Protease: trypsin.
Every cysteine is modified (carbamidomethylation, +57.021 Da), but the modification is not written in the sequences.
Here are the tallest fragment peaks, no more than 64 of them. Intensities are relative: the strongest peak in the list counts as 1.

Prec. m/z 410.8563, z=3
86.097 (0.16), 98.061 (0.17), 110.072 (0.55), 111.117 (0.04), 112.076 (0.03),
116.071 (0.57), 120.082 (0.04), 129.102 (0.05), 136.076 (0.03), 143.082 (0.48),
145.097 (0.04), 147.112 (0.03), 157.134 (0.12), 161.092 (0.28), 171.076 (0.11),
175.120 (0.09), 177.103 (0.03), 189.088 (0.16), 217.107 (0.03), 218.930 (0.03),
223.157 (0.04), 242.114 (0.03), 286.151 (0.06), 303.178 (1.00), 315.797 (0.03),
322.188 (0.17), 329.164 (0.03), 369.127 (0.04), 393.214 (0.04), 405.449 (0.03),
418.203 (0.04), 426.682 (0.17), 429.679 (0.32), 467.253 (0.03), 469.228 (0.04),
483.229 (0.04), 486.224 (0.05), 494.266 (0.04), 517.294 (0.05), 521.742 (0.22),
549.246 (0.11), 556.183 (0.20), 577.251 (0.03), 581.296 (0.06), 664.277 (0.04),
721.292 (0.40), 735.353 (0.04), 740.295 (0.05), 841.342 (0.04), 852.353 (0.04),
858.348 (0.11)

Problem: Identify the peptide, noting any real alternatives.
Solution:
  STALHGDMDQR (confidence 99%)

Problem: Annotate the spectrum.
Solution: y1 175.120; y2 303.178; y3 418.203; y4 549.246; y5 664.277; y6 721.292; y7 858.348; y7^2 429.679; y8^2 486.224; y9^2 521.742; b2 189.088; y2-NH3 286.151; b2-H2O 171.076; b3-H2O 242.114; a2 161.092; int ALH 322.188; Imm-L/I 86.097; Imm-H 110.072

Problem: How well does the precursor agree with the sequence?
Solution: We calculate m/z 410.8559, so the error is +1.0 ppm.

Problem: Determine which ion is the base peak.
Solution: Assignment for m/z 303.178: y2, i.e. the last 2 residues (QR), charge 1+.

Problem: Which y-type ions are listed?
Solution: y1, y2, y3, y4, y5, y6, y7, y8 and y9.

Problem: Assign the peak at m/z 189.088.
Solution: The identity of the m/z 189.088 peak is b2: the first 2 residues (ST), charge 1+.